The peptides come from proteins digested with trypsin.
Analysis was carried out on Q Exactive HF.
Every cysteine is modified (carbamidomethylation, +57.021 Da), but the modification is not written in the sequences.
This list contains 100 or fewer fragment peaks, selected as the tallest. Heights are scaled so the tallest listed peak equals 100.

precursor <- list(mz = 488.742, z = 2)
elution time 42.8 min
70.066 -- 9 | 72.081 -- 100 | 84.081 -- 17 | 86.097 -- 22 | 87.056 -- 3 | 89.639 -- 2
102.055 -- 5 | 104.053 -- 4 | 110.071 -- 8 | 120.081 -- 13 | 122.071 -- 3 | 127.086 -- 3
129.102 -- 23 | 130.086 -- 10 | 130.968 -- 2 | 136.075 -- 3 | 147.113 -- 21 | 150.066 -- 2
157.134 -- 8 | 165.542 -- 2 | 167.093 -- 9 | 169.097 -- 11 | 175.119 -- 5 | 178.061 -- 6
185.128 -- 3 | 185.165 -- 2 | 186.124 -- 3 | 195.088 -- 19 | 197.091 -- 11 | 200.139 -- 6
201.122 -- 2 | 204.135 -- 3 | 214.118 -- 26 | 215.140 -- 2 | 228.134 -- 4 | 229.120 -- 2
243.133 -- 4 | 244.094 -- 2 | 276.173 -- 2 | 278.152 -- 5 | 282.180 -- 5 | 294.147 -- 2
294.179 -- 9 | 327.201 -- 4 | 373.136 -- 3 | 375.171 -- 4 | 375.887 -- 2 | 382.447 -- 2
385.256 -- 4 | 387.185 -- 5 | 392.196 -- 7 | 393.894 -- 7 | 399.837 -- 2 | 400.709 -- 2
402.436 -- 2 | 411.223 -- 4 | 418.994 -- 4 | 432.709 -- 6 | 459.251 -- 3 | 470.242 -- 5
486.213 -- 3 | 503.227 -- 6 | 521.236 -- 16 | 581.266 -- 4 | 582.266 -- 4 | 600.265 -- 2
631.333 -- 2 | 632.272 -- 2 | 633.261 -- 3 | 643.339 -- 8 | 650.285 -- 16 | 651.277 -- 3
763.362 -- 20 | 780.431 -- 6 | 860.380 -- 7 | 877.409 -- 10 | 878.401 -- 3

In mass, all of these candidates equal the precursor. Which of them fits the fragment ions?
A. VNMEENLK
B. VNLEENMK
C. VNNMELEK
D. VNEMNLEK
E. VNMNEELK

Answer: B
Count the b and y ions that match: 4 for A, 9 for B, 4 for C, 4 for D and 4 for E.

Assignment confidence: 0.99
Assignments: 147.113: y1 | 278.152: y2 | 392.196: y3 | 521.236: y4 | 650.285: y5 | 763.362: y6 | 877.409: y7 | 214.118: b2 | 327.201: b3 | 129.102: y1-H2O | 130.086: y1-NH3 | 375.171: y3-NH3 | 503.227: y4-H2O | 632.272: y5-H2O | 633.261: y5-NH3 | 860.380: y7-NH3 | 197.091: b2-NH3 | 186.124: a2 | 200.139: int(NL-CO) | 215.140: int(LE-CO) | 228.134: int(NL) | 243.133: int(LE) | 244.094: int(EN) | 373.136: int(EEN) | 72.081: V immonium | 84.081: K-NH3 immonium | 86.097: L/I immonium | 87.056: N immonium | 102.055: E immonium | 104.053: M immonium